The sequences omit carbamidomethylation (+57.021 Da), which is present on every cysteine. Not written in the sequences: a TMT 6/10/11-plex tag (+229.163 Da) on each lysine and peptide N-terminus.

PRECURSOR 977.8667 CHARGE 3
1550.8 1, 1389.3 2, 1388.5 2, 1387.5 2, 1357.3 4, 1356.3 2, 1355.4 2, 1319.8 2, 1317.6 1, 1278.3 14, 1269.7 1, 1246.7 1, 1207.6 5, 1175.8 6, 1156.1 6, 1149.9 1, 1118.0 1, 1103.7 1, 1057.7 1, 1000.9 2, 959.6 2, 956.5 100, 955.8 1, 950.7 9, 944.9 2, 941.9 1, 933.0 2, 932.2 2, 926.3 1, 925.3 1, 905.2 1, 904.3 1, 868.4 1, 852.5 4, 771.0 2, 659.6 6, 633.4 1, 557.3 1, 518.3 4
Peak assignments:
m/z 518.3: y3 +AAK
m/z 659.6: y8++
m/z 1156.1: y18++
m/z 1278.3: y20++ +PF
m/z 1207.6: b18++
Candidate sequences:
  M(+15.99)PFPVNHGASSEDTLLKDAAK 0.99
Formula: C121[13C]12H214N29[15N]3O39S
Precursor mass error: +0.1 ppm
Share of listed intensity explained: 17%
Bond coverage: 4 of 20
Species: Homo sapiens
Neutral mass: 2930.578 Da

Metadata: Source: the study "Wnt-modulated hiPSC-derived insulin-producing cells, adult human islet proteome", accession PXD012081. Organism(s): Homo sapiens. Proteolysis was carried out with trypsin. Fragmentation by CID; spectra measured on Orbitrap Fusion. MS2 resolution: low (0.5 m/z tolerance).